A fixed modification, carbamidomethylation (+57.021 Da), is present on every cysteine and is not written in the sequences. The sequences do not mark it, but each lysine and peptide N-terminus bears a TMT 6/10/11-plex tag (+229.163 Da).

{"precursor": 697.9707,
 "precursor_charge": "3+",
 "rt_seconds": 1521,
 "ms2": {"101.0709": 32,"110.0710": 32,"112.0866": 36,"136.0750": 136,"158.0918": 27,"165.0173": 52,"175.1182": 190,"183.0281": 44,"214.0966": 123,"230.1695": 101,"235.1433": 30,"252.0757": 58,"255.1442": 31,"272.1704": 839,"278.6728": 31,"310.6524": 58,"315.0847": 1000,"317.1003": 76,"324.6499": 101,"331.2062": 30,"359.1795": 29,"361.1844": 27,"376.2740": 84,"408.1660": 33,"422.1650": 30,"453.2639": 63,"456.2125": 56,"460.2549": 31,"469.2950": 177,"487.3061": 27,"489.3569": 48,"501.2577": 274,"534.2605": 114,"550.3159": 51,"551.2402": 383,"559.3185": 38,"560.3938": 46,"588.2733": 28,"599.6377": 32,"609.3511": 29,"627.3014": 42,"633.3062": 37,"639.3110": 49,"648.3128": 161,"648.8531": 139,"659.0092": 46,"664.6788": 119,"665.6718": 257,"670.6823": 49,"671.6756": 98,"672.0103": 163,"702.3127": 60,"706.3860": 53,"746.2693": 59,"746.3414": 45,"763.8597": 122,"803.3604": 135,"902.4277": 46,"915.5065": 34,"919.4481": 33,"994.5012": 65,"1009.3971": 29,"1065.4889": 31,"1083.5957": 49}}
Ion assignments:
175.1182 y_1
272.1704 y_2
588.2733 y_5
702.3127 y_6
803.3604 y_7
902.4277 y_8
1065.4889 y_9
746.2693 b_4
158.0918 y_1-NH3
255.1442 y_2-NH3
763.8597 y_14-H3PO4 2+
551.2402 b_3-H3PO4
1009.3971 b_7-H2O
112.0866 Imm-R-NH3
136.0750 Imm-Y
230.1695 whole tag
Putative IDs: {"S[+79.9663]AT[+79.9663]PPPSYVTNSNDPR": "firm, 99%"}
Modifications: phosphorylation on S1 and phosphorylation on T3
Formula: C80[13C]4H133N22[15N]O35P2
Calculated monoisotopic mass: 2090.8914 Da
Protein match: Nuclear receptor coactivator 5 isoform X1 (ncoa5, A0A8M2BDI8)
Protein positions: 8-23
Neutral mass: 2090.890 Da
Stretches of unproven order: S1-P4, P5-S7, S12-D14

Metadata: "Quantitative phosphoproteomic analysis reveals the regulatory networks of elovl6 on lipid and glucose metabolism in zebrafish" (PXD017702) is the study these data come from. Sample: Danio rerio. Sample conditions: material: liver; extract: IMAC phosphopeptide enrichment; tmt mix: wild type and elovl6 knockout livers. Cleavage enzyme: trypsin. Note that the data were acquired on Q Exactive Plus with HCD fragmentation.